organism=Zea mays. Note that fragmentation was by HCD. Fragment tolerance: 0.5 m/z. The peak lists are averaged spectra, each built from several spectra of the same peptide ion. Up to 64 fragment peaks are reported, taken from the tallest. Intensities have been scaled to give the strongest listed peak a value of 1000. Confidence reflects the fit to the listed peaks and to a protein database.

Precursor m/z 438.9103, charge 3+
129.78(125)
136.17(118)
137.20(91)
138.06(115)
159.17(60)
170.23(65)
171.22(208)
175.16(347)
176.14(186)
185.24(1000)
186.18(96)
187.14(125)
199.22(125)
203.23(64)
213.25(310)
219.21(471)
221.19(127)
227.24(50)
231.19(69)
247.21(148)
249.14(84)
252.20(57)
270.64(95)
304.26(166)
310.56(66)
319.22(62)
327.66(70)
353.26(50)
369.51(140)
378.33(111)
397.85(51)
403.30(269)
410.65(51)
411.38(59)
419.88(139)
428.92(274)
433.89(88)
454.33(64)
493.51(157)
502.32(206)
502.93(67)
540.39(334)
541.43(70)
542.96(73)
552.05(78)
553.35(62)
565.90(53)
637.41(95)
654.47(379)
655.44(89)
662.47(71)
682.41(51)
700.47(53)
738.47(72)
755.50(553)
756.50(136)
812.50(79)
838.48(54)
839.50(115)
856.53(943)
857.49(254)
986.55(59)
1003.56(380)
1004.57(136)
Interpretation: IVVFTTNHVER, probability 99%
Theoretical neutral mass: 1313.7092 Da | Share of listed intensity explained: 72% | Cleavages seen: 9 of 10
Ions assigned:
129.78(125) = ?
136.17(118) = ?
137.20(91) = ?
138.06(115) = ?
159.17(60) = ?
170.23(65) = ?
171.22(208) = ?
175.16(347) = y1
176.14(186) = ?
185.24(1000) = a2
186.18(96) = ?
187.14(125) = ?
199.22(125) = ?
203.23(64) = ?
213.25(310) = b2
219.21(471) = y5^3
221.19(127) = ?
227.24(50) = ?
231.19(69) = ?
247.21(148) = ?
249.14(84) = ?
252.20(57) = ?
270.64(95) = ?
304.26(166) = y2
310.56(66) = ?
319.22(62) = ?
327.66(70) = y5^2
353.26(50) = ?
369.51(140) = y6-H2O^2
378.33(111) = y6^2
397.85(51) = ?
403.30(269) = y3
410.65(51) = ?
411.38(59) = ?
419.88(139) = y7-H2O^2
428.92(274) = y7^2
433.89(88) = ?
454.33(64) = ?
493.51(157) = y8-H2O^2
502.32(206) = y8^2
502.93(67) = ?
540.39(334) = y4
541.43(70) = y4 isotope
542.96(73) = y9-H2O^2
552.05(78) = y9^2
553.35(62) = ?
565.90(53) = ?
637.41(95) = y5-NH3
654.47(379) = y5
655.44(89) = y5 isotope
662.47(71) = ?
682.41(51) = ?
700.47(53) = ?
738.47(72) = y6-NH3
755.50(553) = y6
756.50(136) = y6 isotope
812.50(79) = ?
838.48(54) = y7-H2O
839.50(115) = y7-NH3
856.53(943) = y7
857.49(254) = y7 isotope
986.55(59) = y8-NH3
1003.56(380) = y8
1004.57(136) = y8 isotope